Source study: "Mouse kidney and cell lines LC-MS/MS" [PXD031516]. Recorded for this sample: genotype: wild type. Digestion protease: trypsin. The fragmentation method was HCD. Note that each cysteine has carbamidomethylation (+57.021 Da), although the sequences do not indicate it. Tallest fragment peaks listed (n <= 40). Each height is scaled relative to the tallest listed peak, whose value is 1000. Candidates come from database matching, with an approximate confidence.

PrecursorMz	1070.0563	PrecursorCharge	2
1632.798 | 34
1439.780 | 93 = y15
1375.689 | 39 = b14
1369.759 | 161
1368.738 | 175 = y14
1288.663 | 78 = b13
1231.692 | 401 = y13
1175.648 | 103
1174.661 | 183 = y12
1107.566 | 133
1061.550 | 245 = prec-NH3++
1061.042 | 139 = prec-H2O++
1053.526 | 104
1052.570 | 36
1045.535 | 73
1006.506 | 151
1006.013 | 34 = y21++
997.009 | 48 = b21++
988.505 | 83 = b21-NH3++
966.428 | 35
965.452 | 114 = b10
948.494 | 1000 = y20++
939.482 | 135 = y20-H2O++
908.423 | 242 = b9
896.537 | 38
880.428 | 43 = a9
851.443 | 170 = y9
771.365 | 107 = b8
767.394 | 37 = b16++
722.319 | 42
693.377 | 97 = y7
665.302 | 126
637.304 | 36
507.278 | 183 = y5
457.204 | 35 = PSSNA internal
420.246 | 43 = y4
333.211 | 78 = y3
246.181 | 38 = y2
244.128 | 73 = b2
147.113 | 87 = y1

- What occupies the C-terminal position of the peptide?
  It is lysine (K).

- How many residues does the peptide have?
  Residue count: 22.

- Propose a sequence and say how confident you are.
  1. KDPSSNAAHGPLLSASVSSSVK (0.99)